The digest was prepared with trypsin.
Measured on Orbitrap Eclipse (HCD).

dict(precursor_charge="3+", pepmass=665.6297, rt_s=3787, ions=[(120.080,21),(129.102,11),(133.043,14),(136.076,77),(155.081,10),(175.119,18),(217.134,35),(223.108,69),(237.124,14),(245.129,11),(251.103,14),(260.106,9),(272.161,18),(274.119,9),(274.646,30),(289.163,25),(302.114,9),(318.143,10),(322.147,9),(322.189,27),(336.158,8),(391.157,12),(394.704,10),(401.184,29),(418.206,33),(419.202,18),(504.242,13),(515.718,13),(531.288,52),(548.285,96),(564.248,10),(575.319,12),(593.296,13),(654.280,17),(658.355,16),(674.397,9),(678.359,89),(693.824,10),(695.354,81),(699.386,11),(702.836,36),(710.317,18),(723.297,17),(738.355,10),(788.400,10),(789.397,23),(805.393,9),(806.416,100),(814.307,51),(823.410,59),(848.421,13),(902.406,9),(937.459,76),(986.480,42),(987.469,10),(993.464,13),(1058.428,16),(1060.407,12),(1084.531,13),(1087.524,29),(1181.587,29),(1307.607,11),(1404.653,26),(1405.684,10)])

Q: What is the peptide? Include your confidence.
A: C[Carbamidomethyl]KAYMC[Carbamidomethyl]PFMQFIEGGR
Confidence in the match: 0.99
Next best: none

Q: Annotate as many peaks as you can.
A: y1 (175.12), y3 (289.16), y4 (418.21), y5 (531.29), y6 (678.36), y7 (806.42), y8 (937.46), y9 (1084.53), y10 (1181.59), b5 (654.28), b6 (814.31), b8 (1058.43), y7-H2O (788.40), y7-NH3 (789.40), y7-H2O^2 (394.70), a1 (133.04), int. PF-CO (217.13), int. PF (245.13), int. MQ (260.11), immonium F (120.08), immonium Y (136.08)
Probably mixed in: SYTGLAPGYTYQFPEFR/3 at m/z 666.32, with b2 (251.10), y2 (322.19), y4 (548.29), b6 (593.30), y5 (695.35), y6 (823.41), y7 (986.48), y8 (1087.52), y10 (1307.61), y11 (1404.65)